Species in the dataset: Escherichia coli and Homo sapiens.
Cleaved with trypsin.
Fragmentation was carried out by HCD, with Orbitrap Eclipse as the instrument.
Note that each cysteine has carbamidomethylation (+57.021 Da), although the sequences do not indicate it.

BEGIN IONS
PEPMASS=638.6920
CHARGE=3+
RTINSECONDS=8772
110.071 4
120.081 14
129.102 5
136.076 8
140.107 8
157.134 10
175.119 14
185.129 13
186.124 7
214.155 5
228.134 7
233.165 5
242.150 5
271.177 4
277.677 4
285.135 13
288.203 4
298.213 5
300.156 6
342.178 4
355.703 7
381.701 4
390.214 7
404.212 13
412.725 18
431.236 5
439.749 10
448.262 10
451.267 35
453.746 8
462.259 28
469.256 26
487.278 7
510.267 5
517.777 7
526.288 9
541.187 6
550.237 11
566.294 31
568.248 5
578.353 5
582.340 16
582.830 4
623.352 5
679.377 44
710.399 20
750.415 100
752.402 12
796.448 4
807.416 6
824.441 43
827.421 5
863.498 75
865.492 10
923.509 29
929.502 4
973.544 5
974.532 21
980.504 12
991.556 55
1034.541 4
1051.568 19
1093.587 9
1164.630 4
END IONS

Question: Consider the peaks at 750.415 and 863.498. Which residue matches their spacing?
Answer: The separation is 113.083, consistent with leucine or isoleucine (L/I) at residue mass 113.084.

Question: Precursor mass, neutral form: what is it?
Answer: The value is 1913.054 Da, the product of (m/z − 1.00728) and 3.

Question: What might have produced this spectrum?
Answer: FHK[Propionyl]LQNVQIALDYLR, probable

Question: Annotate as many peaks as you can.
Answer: 110.071 is immonium H; 120.081 is immonium F; 136.076 is immonium Y; 157.134 is internal IA-CO; 175.119 is y1; 185.129 is internal IA; 214.155 is internal LQ-CO; 228.134 is internal VQ; 242.150 is internal LQ; 271.177 is y2-NH3; 285.135 is b2; 288.203 is y2; 298.213 is internal K[Propionyl]L; 300.156 is internal ALD; 342.178 is internal QNV; 355.703 is b5^2+; 404.212 is b6-NH3^2+; 412.725 is b6^2+; 451.267 is y3; 453.746 is b7-NH3^2+; 462.259 is b7^2+; 469.256 is b3; 487.278 is y8-H2O^2+; 517.777 is b8-NH3^2+; 526.288 is b8^2+; 566.294 is y4; 582.340 is b4; 582.830 is b9^2+; 679.377 is y5; 710.399 is b5; 750.415 is y6; 796.448 is a6; 807.416 is b6-NH3; 824.441 is b6; 863.498 is y7; 923.509 is b7; 973.544 is y8-H2O; 974.532 is y8-NH3; 991.556 is y8; 1034.541 is b8-NH3; 1051.568 is b8

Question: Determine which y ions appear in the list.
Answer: y1, y2, y3, y4, y5, y6, y7 and y8.